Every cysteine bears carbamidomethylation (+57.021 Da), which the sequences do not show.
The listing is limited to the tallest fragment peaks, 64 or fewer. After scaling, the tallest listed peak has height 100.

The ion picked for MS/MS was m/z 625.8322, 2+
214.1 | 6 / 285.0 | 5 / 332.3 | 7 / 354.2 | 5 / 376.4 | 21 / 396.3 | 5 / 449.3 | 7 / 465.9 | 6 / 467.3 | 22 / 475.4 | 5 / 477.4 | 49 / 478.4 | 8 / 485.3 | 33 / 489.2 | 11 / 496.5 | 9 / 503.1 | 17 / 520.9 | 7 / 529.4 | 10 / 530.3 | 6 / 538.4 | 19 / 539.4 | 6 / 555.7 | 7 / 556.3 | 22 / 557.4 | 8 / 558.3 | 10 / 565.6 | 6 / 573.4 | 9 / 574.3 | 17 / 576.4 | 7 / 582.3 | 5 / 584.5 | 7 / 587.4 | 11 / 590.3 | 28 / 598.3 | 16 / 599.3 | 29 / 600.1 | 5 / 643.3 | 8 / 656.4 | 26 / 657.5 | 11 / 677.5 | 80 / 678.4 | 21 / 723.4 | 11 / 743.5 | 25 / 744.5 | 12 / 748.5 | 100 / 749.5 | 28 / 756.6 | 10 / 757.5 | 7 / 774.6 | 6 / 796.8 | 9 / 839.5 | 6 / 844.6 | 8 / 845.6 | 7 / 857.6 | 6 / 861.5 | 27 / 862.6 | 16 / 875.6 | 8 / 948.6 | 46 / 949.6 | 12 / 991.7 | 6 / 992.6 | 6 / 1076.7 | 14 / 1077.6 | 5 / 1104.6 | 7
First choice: SSGASLASLTTQK
Match confidence: near certain
PTMs: none
Calculated mass: 1249.6514 Da
Precursor mass error: -1.2 ppm
Cleavages seen: 9 of 12
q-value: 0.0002
Protein match: Attractin (ATRN, A0A8V0ZBQ2)
Taxon: Gallus gallus
Observed mass: 1249.650 Da
Residues whose order the peaks leave open: G3-A4, T11-Q12
Annotated peaks: {"376.4": "y3", "477.4": "y4", "590.3": "y5", "677.5": "y6", "748.5": "y7", "861.5": "y8", "948.6": "y9", "1076.7": "y11", "503.1": "b6", "574.3": "b7", "774.6": "b9", "875.6": "b10", "1104.6": "b12", "844.6": "y8-17", "214.1": "b3-18", "485.3": "b6-18", "556.3": "b7-18", "643.3": "b8-18", "857.6": "b10-18", "573.4": "y5-17 or y12-18^2", "478.4": "y4 13C", "557.4": "b7-18 13C", "678.4": "y6 13C", "749.5": "y7 13C", "862.6": "y8 13C", "949.6": "y9 13C", "1077.6": "y11 13C"}

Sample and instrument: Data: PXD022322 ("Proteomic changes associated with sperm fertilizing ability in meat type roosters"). Origin (species): Gallus gallus. Sample details: material: spermatozoa. Digestion enzyme: trypsin. Spectrometer: LTQ Orbitrap Velos. MS2 resolution: low (0.5 m/z tolerance).